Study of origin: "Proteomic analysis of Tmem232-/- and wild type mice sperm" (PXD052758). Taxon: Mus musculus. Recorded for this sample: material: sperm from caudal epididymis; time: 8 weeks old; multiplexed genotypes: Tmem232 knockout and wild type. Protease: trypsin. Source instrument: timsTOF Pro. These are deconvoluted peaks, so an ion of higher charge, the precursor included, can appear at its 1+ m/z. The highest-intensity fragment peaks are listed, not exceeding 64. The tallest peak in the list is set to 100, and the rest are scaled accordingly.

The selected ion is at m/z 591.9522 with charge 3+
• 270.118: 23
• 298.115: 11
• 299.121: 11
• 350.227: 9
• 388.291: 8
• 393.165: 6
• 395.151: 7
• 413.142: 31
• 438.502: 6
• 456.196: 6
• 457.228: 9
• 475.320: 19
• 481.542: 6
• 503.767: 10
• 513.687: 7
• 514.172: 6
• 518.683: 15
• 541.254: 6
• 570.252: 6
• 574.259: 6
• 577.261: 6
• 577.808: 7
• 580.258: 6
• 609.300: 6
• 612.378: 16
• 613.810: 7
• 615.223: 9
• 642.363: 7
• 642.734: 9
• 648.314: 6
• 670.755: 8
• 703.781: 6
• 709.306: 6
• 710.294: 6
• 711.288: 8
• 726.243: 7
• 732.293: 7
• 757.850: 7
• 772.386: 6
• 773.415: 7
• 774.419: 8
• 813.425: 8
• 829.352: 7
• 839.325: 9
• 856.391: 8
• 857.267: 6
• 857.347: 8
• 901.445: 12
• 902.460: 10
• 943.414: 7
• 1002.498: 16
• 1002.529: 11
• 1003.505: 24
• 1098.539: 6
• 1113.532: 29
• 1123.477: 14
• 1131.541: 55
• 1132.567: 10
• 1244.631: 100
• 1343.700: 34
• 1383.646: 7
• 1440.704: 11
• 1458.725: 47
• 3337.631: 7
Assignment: EWDVLETEC(+57.02)HSLKK
Assignment confidence: 99%
PTMs: carbamidomethylation on C9 | Bonds covered: 9 of 13 | Source protein: Sarcolemmal membrane-associated protein (Slmap, Q3URD3) | Position in protein: 682-695 | Taxon: Mus musculus | Precursor neutral mass: 1772.835 Da
Ion assignments:
• 270.118: 23 "?"
• 298.115: 11 "b2-H2O"
• 299.121: 11 "?"
• 350.227: 9 "?"
• 388.291: 8 "y3"
• 393.165: 6 "?"
• 395.151: 7 "?"
• 413.142: 31 "b3-H2O"
• 438.502: 6 "?"
• 456.196: 6 "?"
• 457.228: 9 "internal-DVLE"
• 475.320: 19 "y4"
• 481.542: 6 "?"
• 503.767: 10 "?"
• 513.687: 7 "?"
• 514.172: 6 "internal-EC(+57.02)HS"
• 518.683: 15 "?"
• 541.254: 6 "?"
• 570.252: 6 "?"
• 574.259: 6 "?"
• 577.261: 6 "?"
• 577.808: 7 "?"
• 580.258: 6 "?"
• 609.300: 6 "?"
• 612.378: 16 "y5"
• 613.810: 7 "y10-H2O^2+"
• 615.223: 9 "?"
• 642.363: 7 "?"
• 642.734: 9 "?"
• 648.314: 6 "?"
• 670.755: 8 "?"
• 703.781: 6 "?"
• 709.306: 6 "?"
• 710.294: 6 "?"
• 711.288: 8 "?"
• 726.243: 7 "?"
• 732.293: 7 "?"
• 757.850: 7 "?"
• 772.386: 6 "?"
• 773.415: 7 "?"
• 774.419: 8 "?"
• 813.425: 8 "?"
• 829.352: 7 "?"
• 839.325: 9 "?"
• 856.391: 8 "?"
• 857.267: 6 "?"
• 857.347: 8 "?"
• 901.445: 12 "y7"
• 902.460: 10 "?"
• 943.414: 7 "?"
• 1002.498: 16 "y8"
• 1002.529: 11 "?"
• 1003.505: 24 "?"
• 1098.539: 6 "?"
• 1113.532: 29 "y9-H2O"
• 1123.477: 14 "?"
• 1131.541: 55 "y9"
• 1132.567: 10 "?"
• 1244.631: 100 "y10"
• 1343.700: 34 "y11"
• 1383.646: 7 "?"
• 1440.704: 11 "y12-H2O"
• 1458.725: 47 "y12"
• 3337.631: 7 "?"